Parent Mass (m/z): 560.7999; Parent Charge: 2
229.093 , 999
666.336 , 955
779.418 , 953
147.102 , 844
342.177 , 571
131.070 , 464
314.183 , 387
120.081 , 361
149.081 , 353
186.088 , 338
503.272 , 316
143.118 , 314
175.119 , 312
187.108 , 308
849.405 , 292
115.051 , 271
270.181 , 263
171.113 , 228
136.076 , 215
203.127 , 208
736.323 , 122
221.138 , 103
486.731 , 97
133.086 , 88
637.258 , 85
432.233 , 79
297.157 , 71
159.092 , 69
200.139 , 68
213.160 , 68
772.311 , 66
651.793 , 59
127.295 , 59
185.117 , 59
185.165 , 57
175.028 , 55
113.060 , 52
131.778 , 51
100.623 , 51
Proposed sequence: (carb)-ANILYAWAR [90%]
Precursor mass error: +2.4 ppm
Explained intensity: 50%
Bonds covered: 7 of 8
Observed mass: 1119.585 Da
Order taken from the database: W7-A8
Ion assignments: 115.051 = b1, 136.076 = Y immonium, 159.092 = W immonium, 175.119 = y1, 229.093 = b2, 314.183 = a3, 342.177 = b3, 432.233 = y3, 503.272 = y4, 666.336 = y5, 779.418 = y6

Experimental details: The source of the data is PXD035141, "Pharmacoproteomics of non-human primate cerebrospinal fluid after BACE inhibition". Sample: Macaca mulatta. Recorded for this sample: material: cerebrospinal fluid. The peptides come from proteins digested with trypsin. Data were collected with HCD fragmentation on Q Exactive.